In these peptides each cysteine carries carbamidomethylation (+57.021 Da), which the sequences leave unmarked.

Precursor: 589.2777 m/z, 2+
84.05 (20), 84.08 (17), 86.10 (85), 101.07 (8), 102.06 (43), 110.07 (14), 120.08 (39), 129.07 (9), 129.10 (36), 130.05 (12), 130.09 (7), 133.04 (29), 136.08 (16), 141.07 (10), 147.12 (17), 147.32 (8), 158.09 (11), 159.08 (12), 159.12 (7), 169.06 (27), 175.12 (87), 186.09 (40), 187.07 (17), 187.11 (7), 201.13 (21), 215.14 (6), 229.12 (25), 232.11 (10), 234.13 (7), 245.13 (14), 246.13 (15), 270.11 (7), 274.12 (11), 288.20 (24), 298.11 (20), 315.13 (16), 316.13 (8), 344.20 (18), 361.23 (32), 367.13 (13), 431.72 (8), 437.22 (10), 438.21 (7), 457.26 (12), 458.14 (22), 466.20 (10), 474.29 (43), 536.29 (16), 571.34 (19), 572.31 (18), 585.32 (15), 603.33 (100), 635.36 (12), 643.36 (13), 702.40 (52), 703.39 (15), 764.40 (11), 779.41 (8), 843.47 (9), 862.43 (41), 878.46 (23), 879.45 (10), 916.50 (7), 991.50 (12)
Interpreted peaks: 84.05 is imm. E-H2O | 86.10 is imm. L/I | 102.06 is a1 | 133.04 is imm. C(cam) | 158.09 is y1-NH3 | 159.08 is a2 | 169.06 is b2-H2O | 175.12 is y1 | 187.07 is b2 | 201.13 is int. VE-CO | 229.12 is int. VE | 288.20 is y2 | 298.11 is b3-H2O | 431.72 is y6++ | 457.26 is y3-NH3 | 458.14 is b4-H2O | 474.29 is y3 | 585.32 is y4-H2O | 603.33 is y4 | 702.40 is y5 | 862.43 is y6
Peptide candidates:
1. EGECVEWLR (confidence 0.99)
Theoretical neutral mass: 1176.5234 Da
Error: +14.8 ppm
Bond coverage: 7 of 8
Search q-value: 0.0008
Organism: Homo sapiens
Neutral mass: 1176.541 Da
Termini: one end was not made by the enzyme

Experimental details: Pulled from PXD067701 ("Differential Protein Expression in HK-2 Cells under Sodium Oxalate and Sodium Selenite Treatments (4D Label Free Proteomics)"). The sample was obtained from Homo sapiens. Sample conditions: strain: HK-2; material: cells; treatment: sodium oxalate. Proteolysis was carried out with trypsin. Peptides were fragmented with HCD and the spectra were recorded on Q Exactive.